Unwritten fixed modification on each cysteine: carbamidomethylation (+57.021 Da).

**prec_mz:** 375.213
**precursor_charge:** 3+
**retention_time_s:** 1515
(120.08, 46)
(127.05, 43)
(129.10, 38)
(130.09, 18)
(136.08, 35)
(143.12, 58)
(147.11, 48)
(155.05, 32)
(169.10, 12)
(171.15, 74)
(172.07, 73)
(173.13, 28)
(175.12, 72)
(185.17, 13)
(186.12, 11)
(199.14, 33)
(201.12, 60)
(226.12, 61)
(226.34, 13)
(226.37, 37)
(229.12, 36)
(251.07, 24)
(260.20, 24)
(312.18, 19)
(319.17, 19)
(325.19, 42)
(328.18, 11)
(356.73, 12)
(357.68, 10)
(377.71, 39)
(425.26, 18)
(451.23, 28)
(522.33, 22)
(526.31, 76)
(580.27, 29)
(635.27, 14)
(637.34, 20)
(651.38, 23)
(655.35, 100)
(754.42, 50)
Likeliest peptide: GNVVVETLHR
Conf.: 99%
Modifications: none; Formula: C48H82N16O15; Theoretical neutral mass: 1122.6146 Da; Matched intensity: 37%; Cleavages seen: 7 of 9; From protein: Pleckstrin homology domain-containing family G member 6 (PLEKHG6, Q3KR16); Protein positions: 678-687
Fragment matches: 655.35 y5, 526.31 y4, 172.07 b2, 175.12 y1, 754.42 y6, 377.71 y6++, 155.05 b2-NH3, 637.34 y5-H2O, 319.17 y5-H2O++, 312.18 y2, 425.26 y3, 328.18 y5++

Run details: Sample origin: Homo sapiens. Experimental condition: strain: MCF7; material: cells; extract: pan-14-3-3 immunoprecipitation. Proteolytic enzyme: trypsin. Data were collected with HCD fragmentation on Orbitrap Exploris 480.